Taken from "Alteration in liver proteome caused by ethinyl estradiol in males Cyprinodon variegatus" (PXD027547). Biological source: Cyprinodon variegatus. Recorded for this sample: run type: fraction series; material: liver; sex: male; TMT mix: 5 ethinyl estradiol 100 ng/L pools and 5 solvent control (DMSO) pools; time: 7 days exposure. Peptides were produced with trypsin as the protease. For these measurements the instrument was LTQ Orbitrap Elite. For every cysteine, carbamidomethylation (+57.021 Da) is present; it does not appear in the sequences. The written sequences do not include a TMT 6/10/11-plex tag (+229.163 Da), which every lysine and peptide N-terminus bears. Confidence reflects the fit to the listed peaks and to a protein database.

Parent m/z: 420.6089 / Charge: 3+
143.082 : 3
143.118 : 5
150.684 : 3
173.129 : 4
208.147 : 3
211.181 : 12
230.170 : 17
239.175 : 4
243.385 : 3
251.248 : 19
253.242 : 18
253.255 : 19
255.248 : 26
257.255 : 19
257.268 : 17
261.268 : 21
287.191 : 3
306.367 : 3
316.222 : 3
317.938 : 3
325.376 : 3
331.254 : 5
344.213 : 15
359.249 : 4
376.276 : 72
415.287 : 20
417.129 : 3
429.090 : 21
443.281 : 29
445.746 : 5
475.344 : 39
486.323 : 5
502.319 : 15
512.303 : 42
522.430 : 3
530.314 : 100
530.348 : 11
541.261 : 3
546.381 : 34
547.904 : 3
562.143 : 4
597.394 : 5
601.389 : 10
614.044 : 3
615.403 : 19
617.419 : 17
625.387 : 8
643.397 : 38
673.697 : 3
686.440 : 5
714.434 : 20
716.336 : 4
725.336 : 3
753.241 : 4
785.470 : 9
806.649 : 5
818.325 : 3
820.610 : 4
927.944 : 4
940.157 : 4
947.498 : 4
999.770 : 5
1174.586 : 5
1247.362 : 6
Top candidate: GGVSLAAVK (confident)
Molecular formula: C51[13C]8H104N12[15N]2O15
Error: +2.7 ppm
Bond coverage: 8 of 8
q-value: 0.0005
From protein: Si:ch211-103n10.5 (A0A3Q2CTK4)
Measured neutral mass: 1258.805 Da
Assigned peaks: {"143.082": "internal AA", "230.170": "intact tag", "287.191": "b1+", "316.222": "a2+", "344.213": "b2+", "359.249": "y1-NH3+", "376.276": "y1+", "415.287": "a3+", "443.281": "b3+", "475.344": "y2+", "502.319": "a4+", "512.303": "b4-H2O+", "530.314": "b4+", "546.381": "y3+", "615.403": "a5+", "617.419": "y4+", "625.387": "b5-H2O+", "643.397": "b5+", "686.440": "a6+", "714.434": "b6+", "785.470": "b7+"}